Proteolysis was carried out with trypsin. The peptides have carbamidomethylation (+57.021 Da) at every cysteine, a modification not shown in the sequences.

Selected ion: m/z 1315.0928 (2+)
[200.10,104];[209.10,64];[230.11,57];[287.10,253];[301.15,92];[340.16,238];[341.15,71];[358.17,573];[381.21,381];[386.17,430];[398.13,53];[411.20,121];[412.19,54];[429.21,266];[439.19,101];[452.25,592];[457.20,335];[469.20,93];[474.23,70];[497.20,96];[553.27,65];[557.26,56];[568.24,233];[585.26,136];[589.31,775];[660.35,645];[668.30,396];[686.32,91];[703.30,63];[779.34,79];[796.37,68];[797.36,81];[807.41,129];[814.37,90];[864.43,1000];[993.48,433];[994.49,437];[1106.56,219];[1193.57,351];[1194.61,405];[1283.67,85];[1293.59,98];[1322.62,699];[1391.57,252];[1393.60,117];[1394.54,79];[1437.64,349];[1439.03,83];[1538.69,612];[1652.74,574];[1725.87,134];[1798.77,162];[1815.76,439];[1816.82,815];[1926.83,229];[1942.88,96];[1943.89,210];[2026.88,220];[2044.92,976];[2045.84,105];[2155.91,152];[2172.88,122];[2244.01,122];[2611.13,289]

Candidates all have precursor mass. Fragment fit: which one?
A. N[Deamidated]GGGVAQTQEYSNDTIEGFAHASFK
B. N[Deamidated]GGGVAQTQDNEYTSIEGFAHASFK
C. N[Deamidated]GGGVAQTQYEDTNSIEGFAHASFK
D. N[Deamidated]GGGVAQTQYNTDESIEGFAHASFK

Answer: D, N[Deamidated]GGGVAQTQYNTDESIEGFAHASFK.

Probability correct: 95%
What each peak is: 209.10: internal AH; 230.11: internal QT; 287.10: b(4); 301.15: internal AQT; 358.17: a(5); 381.21: y(3); 386.17: b(5); 429.21: a(6); 439.19: b(6)-H2O; 452.25: y(4); 457.20: b(6); 568.24: b(7)-NH3; 585.26: b(7); 589.31: y(5); 660.35: y(6); 668.30: b(8)-H2O; 686.32: b(8); 796.37: b(9)-H2O; 807.41: y(7); 814.37: b(9); 864.43: y(8); 993.48: y(9); 1106.56: y(10); 1193.57: y(11); 1322.62: y(12); 1437.64: y(13); 1538.69: y(14); 1652.74: y(15); 1798.77: y(16)-NH3; 1926.83: y(17)-NH3; 1943.89: y(17); 2026.88: y(18)-H2O; 2044.92: y(18); 2244.01: y(20)